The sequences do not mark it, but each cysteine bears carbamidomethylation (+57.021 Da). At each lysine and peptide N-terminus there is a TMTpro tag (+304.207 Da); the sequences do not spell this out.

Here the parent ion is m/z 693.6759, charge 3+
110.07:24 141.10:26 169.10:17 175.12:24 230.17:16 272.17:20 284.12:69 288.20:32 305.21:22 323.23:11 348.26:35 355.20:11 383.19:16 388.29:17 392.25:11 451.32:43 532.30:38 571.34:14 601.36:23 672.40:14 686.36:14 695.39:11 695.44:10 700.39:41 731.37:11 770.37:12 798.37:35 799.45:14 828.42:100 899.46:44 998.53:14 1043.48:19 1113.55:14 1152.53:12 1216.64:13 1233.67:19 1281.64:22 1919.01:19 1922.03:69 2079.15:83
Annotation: 175.12: y1+ +R, 288.20: y2+ +L, 731.37: y6+, 828.42: y7+ +P, 899.46: y8+ +A, 998.53: y9+ +V, 1113.55: y10+ +D, 1281.64: y12+ +PA, 392.25: b1+ +S, 798.37: b5+, 532.30: b3-H3PO4+, 700.39: b5-H3PO4+, 770.37: a5+, 284.12: PAD internal, 383.19: PADV internal, 305.21: tag ion
First choice: SAS[+79.9663]PAPADVAPAQEDLR (almost certain, 99%)
Monoisotopic mass: 2078.0006 Da
Mass error: +2.5 ppm
Intensity explained: 48%
Backbone bonds with an ion: 9 of 16
Neutral mass: 2078.006 Da
Residues the ladder does not order: A2-A5, P6-A7, A12-D15

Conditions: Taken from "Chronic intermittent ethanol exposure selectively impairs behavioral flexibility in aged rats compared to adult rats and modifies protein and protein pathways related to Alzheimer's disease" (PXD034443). The sample material stems from Rattus norvegicus. Conditions of this sample: material: hippocampus; time: aged (70 weeks old at start); extract: phosphopeptide enrichment; tmt mix: ethanol gavage and water gavage rats; fraction: 5. Enzyme: trypsin. MS instrument: Q Exactive HF.